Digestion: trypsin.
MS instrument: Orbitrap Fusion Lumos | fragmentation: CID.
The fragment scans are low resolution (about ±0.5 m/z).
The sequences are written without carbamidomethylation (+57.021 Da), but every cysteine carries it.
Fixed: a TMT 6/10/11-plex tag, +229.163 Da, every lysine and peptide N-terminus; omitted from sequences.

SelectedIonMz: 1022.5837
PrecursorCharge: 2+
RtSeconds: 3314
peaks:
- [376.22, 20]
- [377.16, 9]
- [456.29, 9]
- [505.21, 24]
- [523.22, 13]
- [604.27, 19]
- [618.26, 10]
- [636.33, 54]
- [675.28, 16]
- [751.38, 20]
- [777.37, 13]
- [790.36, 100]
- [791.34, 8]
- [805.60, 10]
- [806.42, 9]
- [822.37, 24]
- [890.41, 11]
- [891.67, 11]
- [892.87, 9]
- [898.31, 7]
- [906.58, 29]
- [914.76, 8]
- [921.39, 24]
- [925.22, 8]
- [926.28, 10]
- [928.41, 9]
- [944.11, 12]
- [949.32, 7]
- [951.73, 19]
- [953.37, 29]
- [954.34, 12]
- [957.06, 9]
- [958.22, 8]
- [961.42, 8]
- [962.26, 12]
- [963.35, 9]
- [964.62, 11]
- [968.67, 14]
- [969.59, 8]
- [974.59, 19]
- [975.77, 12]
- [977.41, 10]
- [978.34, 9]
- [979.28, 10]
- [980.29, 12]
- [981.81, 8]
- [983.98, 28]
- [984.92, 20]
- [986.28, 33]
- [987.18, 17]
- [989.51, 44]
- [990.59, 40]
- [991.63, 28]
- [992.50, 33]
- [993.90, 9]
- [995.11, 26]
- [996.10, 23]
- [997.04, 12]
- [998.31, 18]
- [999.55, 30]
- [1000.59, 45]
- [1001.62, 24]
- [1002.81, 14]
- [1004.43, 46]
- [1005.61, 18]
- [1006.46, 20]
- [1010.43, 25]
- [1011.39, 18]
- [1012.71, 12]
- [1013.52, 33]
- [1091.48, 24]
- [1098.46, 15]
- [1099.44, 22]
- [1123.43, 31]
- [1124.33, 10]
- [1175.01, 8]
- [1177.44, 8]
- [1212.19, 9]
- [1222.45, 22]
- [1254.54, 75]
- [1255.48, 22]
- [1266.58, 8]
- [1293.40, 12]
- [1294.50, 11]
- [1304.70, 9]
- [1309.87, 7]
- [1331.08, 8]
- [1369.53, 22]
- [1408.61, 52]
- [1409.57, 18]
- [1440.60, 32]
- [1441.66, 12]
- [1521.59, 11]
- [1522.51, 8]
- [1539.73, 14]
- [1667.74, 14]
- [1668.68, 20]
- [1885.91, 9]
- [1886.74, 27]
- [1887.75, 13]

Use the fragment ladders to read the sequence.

The uncharged mass of the precursor at m/z 1022.5837 (2+) is 2043.153 Da.

y ions, from the C-terminus, starting at water plus a proton (19.018):
y1 376.22: +357.20 = K(+229.16)
y2 523.22: +147.00 = F
y3 636.33: +113.11 = L/I
y4 751.38: +115.05 = D
y5 822.37: +70.99 = A
y6 921.39: +99.02 = V
y8 1091.48: +170.09 = a gap consistent with A + V, or G + L/I
y9 1254.54: +163.06 = Y
y10 1369.53: +114.99 = D
y11 1440.60: +71.07 = A
y12 1539.73: +99.13 = V
y13 1667.74: +128.01 = Q
The gap from the last y ion to the whole peptide (MH+) is 376.42, which corresponds to F with the terminal +229.16

b series, N-terminal end first, starting from the mass of a proton (1.007):
b1 377.16: +376.15 = F with the terminal +229.16
b2 505.21: +128.05 = Q
b3 604.27: +99.06 = V
b4 675.28: +71.01 = A
b5 790.36: +115.08 = D
b6 953.37: +163.01 = Y
b7 1010.43: +57.06 = G
b8 1123.43: +113.00 = L/I
b9 1222.45: +99.02 = V
b(n) 1408.61: +186.16 = a gap consistent with W, or A + D, or E + G, or S + V
b(n) 1668.68: +260.07 = a gap consistent with E + M, or F + L/I, or L/I + M(+15.99), or P + Y
From: last b ion; to: whole peptide (MH+ - H2O); difference: 357.47 = K(+229.16)

The matched peptide is FQVADYGIVADLFK, calculated mass 2043.145 Da. These steps cannot tell L from I.

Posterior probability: 0.99
Assigned peaks:
y1 376.22
b1 377.16
b2 505.21
y2 523.22
b3 604.27
y3-H2O 618.26
y3 636.33
b4 675.28
y4 751.38
b5 790.36
b5 M+1 791.34
y5 822.37
y6 921.39
b6 953.37
b6 M+1 954.34
b7 1010.43
b7 M+1 1011.39
p-H2O 2+ 1013.52
y8 1091.48
b8 1123.43
b8 M+1 1124.33
b9 1222.45
y9 1254.54
y9 M+1 1255.48
y10 1369.53
b11 1408.61
b11 M+1 1409.57
y11 1440.60
y11 M+1 1441.66
y12 1539.73
y13 1667.74
b13 1668.68